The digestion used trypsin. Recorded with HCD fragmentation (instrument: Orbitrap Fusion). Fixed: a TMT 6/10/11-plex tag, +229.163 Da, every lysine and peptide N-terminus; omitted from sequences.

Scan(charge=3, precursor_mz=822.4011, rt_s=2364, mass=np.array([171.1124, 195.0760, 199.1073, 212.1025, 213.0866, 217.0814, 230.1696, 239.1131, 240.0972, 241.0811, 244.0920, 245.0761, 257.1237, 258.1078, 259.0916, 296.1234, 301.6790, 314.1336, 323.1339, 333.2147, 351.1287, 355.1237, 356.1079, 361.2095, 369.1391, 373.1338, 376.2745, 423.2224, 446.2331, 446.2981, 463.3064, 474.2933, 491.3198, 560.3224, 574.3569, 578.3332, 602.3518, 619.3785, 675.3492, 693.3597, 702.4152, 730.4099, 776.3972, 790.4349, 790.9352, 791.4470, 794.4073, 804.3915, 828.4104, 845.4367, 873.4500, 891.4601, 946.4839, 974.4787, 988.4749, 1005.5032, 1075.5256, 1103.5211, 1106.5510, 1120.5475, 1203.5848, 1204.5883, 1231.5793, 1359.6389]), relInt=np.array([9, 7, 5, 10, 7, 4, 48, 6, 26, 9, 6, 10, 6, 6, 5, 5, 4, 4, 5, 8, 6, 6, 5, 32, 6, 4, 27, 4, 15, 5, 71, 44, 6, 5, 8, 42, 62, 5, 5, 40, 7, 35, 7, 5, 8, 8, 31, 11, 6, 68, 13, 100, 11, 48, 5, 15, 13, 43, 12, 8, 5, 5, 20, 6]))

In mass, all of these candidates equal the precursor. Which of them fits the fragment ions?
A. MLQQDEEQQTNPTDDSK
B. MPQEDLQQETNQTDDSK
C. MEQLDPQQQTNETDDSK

Answer: A (MLQQDEEQQTNPTDDSK).

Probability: 0.99
Interpreted peaks: y1 376.2745 | y2 463.3064 | y3 578.3332 | y4 693.3597 | y5 794.4073 | y6 891.4601 | y6²⁺ 446.2331 | y7 1005.5032 | y8 1106.5510 | b1 361.2095 | b2 474.2933 | b3 602.3518 | b4 730.4099 | b5 845.4367 | b6 974.4787 | b7 1103.5211 | b8 1231.5793 | b9 1359.6389 | y3-H2O 560.3224 | y4-H2O 675.3492 | y5-H2O 776.3972 | y6-H2O 873.4500 | y7-NH3 988.4749 | b5-NH3 828.4104 | a1 333.2147 | a2 446.2981 | a3 574.3569 | a4 702.4152 | a6 946.4839 | a7 1075.5256 | a8 1203.5848 | int. PT-CO 171.1124 | int. PT 199.1073 | int. NP 212.1025 | int. TD 217.0814 | int. EQ-H2O 240.0972 | int. EE-H2O 241.0811 | int. QD 244.0920 | int. DE 245.0761 | int. QQ 257.1237 | int. EQ 258.1078 | int. EE 259.0916 | int. PTD-H2O 296.1234 | int. PTD 314.1336 | int. QDE-H2O 355.1237 | int. QDE 373.1338 | whole tag 230.1696 | a8 13C 1204.5883